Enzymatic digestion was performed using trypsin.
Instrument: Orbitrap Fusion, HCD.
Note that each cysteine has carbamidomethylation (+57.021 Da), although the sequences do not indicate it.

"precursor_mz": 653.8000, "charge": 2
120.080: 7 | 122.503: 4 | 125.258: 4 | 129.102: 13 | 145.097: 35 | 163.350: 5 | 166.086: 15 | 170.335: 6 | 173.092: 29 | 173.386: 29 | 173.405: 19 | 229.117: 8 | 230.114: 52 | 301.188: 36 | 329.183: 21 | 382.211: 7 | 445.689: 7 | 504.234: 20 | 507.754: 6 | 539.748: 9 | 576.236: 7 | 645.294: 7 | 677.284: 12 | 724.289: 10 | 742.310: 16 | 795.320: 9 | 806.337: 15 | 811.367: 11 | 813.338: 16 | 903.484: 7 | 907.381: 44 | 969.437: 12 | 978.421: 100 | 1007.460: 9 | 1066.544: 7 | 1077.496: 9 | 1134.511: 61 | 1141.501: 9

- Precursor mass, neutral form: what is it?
  Applying (m/z − 1.00728) × 2 yields 1305.585 Da.

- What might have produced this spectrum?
  TAGVATETHDSAF (firm)

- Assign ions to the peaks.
  166.086 [y1] | 576.236 [y5] | 677.284 [y6] | 806.337 [y7] | 907.381 [y8] | 978.421 [y9] | 1077.496 [y10] | 1134.511 [y11] | 173.092 [b2] | 230.114 [b3] | 329.183 [b4] | 1141.501 [b12] | 382.211 [b5-H2O] | 145.097 [a2] | 301.188 [a4] | 645.294 [prec-NH3++] | 120.080 [imm(F)]

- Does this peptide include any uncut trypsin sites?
  No missed cleavages.

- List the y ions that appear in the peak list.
  y1, y5, y6, y7, y8, y9, y10 and y11.